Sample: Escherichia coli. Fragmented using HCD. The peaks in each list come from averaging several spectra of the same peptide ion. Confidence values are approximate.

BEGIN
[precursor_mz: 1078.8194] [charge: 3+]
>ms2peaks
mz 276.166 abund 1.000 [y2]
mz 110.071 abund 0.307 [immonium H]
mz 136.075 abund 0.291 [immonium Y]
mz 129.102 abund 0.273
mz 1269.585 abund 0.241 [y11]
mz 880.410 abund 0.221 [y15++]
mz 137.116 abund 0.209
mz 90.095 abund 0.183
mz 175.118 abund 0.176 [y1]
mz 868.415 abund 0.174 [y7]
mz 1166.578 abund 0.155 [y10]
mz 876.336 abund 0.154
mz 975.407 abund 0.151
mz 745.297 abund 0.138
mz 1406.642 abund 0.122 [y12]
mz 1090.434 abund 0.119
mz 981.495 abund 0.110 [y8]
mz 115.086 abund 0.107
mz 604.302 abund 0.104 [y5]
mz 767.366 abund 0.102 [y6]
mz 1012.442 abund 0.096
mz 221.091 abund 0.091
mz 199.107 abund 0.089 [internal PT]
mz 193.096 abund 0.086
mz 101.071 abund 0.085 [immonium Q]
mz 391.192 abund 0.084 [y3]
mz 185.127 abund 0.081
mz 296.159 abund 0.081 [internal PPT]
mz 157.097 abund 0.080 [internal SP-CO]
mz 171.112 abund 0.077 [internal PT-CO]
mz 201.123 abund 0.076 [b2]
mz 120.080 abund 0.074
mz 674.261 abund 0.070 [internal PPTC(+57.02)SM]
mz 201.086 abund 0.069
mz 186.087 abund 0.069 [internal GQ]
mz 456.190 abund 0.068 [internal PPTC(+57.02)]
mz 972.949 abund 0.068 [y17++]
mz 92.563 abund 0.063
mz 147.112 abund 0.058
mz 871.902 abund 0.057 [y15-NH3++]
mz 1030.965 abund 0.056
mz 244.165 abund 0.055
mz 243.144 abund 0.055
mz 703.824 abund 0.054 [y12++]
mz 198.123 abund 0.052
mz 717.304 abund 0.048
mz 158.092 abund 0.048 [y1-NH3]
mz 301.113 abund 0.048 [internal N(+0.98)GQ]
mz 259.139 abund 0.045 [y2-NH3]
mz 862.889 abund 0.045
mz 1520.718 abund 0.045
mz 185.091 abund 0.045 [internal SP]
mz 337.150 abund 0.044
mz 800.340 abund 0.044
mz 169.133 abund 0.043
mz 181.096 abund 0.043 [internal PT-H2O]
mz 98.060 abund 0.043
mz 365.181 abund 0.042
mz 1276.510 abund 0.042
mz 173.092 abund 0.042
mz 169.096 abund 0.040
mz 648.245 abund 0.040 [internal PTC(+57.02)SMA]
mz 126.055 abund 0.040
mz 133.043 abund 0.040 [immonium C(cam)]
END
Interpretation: ISPPTC(+57.02)SMAMVN(+0.98)GQPQQHCGQLTYNVDTR
Reliability: fairly high
Theoretical neutral mass: 3233.4362 Da | Protein match: Uncharacterized protein YehE (yehE, P33344) | Position in protein: 34-62 | Protein's organism: Escherichia coli